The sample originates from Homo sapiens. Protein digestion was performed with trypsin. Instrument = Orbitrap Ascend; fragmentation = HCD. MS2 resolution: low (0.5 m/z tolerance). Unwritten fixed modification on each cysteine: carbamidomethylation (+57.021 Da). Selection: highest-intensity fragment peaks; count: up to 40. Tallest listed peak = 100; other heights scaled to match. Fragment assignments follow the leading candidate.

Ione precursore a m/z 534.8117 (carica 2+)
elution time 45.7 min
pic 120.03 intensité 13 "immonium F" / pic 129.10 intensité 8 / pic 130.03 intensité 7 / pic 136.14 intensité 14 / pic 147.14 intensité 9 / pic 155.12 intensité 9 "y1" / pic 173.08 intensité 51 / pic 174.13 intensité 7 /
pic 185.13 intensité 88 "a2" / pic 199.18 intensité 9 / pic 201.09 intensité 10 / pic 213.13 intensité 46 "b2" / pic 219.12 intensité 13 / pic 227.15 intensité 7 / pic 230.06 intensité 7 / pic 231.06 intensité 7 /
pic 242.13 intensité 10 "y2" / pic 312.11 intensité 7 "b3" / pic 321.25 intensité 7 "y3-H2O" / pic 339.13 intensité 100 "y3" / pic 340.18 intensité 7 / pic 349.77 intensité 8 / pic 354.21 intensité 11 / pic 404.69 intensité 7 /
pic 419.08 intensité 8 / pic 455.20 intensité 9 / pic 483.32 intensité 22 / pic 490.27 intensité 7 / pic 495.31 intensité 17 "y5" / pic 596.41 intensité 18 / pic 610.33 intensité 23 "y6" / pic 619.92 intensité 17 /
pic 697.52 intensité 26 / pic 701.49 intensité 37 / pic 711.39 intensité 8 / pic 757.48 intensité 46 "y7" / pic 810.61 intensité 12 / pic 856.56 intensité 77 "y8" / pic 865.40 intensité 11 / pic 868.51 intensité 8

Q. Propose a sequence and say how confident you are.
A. VIVFDGVPSK(+8)
P(correct): 0.99

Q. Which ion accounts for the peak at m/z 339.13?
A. Peak m/z 339.13 -> y3: the last 3 residues (PSK), charge 1+.

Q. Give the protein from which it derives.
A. ATP-binding cassette sub-family E member 1 (ABCE1, P61221), residues 532 to 541.